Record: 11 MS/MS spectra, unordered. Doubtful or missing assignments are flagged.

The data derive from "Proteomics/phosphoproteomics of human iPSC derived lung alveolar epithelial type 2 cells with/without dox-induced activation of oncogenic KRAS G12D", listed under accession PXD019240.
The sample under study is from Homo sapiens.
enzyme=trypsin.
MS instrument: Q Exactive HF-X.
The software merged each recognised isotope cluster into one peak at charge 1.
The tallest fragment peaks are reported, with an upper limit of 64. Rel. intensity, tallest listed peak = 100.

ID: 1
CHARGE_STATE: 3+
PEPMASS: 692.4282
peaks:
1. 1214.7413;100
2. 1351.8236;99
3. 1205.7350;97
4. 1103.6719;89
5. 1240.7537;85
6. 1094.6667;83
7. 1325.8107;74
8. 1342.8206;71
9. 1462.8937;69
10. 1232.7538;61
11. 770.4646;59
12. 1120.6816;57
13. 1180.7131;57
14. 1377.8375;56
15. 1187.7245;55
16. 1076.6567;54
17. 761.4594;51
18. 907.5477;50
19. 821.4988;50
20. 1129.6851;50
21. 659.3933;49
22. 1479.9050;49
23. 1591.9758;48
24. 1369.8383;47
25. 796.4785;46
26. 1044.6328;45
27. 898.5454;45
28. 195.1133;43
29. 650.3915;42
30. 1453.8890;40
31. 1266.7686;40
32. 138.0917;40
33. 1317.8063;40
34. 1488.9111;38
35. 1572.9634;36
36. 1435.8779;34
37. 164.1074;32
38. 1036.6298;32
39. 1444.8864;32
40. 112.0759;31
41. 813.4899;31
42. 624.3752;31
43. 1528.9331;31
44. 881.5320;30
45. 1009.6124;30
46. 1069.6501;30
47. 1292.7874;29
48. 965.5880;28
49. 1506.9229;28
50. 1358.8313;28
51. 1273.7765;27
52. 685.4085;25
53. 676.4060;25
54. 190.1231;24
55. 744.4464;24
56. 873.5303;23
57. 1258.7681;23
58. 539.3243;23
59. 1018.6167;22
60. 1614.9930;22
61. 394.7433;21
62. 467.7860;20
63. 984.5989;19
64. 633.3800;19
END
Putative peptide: no confident match

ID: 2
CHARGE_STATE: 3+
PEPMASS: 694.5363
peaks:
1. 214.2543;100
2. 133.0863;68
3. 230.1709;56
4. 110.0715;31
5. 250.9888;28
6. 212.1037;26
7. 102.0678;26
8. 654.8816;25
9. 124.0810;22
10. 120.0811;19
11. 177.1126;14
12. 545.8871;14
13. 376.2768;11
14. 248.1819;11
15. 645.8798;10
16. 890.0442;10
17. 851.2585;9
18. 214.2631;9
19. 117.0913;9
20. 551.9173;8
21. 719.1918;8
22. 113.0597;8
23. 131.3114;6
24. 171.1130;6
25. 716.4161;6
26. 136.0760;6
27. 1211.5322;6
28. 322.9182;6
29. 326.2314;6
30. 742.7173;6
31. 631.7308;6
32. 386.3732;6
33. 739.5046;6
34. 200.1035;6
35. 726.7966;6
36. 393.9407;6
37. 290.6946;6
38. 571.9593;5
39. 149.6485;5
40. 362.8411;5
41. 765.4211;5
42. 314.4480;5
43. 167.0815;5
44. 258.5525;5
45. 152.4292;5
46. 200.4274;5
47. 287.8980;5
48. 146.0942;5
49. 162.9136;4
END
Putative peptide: unknown

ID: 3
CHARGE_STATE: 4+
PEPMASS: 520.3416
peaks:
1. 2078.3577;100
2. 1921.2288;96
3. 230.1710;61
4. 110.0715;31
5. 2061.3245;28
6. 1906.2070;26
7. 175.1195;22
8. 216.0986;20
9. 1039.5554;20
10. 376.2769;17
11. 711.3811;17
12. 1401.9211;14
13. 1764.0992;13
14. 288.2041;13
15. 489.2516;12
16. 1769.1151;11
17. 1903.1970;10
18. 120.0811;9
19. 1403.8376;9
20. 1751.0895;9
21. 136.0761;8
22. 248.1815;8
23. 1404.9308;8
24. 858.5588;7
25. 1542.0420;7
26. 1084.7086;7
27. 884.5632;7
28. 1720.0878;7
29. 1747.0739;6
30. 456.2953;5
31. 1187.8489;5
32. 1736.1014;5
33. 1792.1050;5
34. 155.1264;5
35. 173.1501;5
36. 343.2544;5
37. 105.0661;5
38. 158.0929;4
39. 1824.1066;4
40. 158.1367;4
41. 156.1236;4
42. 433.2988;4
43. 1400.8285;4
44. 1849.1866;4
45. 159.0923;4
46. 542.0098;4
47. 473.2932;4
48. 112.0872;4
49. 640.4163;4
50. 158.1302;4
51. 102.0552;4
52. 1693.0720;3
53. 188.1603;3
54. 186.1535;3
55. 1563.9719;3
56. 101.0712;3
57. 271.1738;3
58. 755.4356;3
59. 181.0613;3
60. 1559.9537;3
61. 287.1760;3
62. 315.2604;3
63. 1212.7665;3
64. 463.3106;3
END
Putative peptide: no peptide assigned

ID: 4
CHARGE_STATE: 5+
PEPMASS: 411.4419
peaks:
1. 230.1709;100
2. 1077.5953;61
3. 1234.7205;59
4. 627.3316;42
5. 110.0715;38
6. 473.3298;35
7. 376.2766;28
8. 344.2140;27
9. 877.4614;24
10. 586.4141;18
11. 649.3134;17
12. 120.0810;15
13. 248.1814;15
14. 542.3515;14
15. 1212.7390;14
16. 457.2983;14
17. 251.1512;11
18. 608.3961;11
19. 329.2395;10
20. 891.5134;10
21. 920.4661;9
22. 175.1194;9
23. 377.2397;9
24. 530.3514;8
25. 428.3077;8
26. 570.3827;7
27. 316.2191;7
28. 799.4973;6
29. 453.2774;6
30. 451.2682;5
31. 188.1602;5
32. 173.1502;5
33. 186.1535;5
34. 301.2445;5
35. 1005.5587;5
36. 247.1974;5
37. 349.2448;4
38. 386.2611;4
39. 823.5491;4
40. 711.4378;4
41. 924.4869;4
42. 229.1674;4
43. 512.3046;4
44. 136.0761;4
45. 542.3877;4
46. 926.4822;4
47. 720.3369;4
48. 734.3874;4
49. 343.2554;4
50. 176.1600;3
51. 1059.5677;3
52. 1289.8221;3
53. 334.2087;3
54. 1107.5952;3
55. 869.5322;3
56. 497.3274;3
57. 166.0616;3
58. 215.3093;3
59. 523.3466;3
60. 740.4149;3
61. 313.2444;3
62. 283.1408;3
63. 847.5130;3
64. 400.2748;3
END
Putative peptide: no confident match

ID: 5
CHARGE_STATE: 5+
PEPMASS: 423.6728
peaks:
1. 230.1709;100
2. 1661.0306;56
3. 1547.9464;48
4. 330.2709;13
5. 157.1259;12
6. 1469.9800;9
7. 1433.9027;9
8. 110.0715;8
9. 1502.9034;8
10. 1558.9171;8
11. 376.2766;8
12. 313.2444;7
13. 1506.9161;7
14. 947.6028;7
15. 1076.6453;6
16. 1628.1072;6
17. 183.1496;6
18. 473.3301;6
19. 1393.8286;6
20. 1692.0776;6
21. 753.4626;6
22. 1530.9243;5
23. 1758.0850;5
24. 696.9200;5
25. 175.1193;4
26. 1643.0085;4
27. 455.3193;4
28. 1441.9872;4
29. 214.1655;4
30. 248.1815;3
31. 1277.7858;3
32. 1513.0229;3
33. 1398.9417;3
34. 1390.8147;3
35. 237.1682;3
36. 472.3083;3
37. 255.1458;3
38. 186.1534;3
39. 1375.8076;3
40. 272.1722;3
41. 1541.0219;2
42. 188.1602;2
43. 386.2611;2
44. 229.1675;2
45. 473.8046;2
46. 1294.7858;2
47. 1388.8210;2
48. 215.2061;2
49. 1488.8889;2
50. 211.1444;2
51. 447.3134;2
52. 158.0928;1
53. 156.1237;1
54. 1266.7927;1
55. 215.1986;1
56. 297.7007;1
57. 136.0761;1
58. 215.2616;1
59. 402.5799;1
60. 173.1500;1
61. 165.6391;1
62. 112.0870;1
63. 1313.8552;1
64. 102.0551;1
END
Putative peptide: no reliable match

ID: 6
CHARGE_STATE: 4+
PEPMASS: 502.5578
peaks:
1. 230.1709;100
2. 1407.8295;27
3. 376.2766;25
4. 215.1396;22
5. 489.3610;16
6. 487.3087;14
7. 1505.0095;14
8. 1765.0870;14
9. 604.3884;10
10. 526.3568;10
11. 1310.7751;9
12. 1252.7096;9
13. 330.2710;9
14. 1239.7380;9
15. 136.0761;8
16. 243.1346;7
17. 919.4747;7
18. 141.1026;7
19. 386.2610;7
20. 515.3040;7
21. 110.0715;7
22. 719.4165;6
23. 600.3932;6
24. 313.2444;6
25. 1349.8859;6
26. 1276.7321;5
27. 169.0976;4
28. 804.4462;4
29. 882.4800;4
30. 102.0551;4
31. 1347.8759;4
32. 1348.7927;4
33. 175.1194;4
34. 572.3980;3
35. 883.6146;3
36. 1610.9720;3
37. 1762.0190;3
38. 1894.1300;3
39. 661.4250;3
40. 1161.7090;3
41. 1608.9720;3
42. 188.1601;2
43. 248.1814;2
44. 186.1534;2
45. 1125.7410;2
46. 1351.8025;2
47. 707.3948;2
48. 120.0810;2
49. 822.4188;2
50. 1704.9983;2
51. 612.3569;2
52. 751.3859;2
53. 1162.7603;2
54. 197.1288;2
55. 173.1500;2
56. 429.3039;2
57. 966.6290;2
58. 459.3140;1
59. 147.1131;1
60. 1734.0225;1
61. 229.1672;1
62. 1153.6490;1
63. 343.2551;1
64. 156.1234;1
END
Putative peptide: unidentified

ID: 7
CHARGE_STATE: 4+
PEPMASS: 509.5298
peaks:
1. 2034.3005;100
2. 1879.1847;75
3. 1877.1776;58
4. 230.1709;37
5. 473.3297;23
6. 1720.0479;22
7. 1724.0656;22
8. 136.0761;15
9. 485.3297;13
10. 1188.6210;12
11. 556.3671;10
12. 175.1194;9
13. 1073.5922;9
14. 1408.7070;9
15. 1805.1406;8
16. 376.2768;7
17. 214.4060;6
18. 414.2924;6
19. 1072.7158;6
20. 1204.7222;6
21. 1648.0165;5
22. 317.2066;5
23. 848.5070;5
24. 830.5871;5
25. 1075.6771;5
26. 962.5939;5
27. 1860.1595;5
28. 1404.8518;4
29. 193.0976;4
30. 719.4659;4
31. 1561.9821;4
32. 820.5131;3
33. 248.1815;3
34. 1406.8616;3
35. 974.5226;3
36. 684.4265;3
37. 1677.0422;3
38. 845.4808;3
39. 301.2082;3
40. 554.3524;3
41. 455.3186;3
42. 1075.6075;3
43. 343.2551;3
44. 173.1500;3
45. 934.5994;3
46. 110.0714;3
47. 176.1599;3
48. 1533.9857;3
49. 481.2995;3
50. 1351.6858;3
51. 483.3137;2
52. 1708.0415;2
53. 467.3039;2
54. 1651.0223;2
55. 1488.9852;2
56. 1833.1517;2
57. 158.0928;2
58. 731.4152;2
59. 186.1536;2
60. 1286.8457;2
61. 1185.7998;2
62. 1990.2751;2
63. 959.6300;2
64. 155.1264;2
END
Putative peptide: unidentified

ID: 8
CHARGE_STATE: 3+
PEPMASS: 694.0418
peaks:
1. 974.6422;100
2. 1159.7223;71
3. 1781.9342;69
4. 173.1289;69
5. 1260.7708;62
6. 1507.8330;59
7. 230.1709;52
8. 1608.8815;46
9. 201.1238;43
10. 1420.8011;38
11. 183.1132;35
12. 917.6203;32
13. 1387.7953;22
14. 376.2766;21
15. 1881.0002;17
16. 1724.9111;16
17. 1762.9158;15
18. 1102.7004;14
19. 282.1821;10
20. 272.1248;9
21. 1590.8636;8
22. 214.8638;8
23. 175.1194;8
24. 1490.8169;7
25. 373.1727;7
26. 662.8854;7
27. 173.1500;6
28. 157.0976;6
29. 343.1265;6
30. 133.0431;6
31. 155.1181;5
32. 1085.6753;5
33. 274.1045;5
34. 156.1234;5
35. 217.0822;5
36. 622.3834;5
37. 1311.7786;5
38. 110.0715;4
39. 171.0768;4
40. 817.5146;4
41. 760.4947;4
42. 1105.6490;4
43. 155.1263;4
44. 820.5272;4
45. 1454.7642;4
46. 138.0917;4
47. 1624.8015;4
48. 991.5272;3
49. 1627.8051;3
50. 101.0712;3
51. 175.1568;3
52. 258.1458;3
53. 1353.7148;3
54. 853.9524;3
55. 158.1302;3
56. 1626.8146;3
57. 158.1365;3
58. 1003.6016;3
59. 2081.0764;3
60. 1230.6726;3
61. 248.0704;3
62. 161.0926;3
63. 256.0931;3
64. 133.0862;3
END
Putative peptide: unknown

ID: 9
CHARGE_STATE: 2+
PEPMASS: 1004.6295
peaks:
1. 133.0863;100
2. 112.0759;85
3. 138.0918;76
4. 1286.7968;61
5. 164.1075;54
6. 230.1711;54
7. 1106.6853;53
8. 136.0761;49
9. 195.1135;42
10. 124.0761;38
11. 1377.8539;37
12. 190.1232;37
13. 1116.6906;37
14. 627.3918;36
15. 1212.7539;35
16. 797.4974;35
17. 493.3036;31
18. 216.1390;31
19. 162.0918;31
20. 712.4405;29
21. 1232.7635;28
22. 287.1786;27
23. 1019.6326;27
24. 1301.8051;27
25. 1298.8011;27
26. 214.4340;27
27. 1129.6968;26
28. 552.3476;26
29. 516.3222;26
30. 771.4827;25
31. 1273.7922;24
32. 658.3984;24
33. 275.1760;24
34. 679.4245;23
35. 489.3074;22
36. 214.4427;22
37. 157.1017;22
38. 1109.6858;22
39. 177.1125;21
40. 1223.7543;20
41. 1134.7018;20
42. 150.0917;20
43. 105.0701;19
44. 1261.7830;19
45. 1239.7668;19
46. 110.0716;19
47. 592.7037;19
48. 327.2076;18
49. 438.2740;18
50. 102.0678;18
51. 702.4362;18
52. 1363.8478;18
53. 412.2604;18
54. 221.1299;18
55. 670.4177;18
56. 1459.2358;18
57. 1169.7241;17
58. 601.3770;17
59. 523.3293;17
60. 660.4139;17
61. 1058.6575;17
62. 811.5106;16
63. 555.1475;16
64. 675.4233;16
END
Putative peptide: not identified

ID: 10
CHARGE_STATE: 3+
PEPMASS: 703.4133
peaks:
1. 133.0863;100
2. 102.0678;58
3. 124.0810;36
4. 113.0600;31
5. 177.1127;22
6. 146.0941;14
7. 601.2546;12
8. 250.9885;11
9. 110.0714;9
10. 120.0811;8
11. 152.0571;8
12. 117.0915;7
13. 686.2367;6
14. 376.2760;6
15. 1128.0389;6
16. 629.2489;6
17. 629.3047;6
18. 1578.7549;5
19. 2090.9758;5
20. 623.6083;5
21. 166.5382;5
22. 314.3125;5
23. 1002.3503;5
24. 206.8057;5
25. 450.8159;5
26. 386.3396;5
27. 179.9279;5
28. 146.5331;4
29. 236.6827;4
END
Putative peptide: unassigned

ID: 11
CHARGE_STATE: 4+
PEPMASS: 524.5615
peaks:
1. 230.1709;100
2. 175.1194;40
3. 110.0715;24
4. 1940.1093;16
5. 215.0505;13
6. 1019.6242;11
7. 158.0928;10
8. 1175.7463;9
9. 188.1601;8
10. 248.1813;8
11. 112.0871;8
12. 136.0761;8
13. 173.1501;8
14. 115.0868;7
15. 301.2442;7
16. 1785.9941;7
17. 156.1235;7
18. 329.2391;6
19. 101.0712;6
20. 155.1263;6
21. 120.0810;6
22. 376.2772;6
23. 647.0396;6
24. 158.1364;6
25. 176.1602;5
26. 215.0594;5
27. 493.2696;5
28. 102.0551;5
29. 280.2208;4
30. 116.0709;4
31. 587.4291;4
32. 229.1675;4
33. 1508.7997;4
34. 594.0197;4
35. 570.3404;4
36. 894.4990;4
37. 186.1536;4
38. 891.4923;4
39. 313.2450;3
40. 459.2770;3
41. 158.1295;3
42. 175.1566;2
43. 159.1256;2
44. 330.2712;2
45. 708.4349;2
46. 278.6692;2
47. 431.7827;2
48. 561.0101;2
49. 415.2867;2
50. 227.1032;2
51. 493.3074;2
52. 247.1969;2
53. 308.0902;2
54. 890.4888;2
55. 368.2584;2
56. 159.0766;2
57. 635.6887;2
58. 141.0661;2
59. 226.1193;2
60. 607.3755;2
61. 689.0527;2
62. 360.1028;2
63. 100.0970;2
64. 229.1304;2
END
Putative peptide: (tmt)-K(tmt)FQGENTK(tmt)SAAAR
Certainty: doubtful, 30%
Not ruled out: none of these (leaning, 70%)
Peak identities:
101.0712  Q immonium
102.0551  E immonium
112.0871  R-NH3 immonium
120.0810  F immonium
158.0928  y1-NH3
175.1194  y1
229.1304  y2-NH3
230.1709  intact tag
431.7827  b3++
587.4291  b1
1508.7997  y12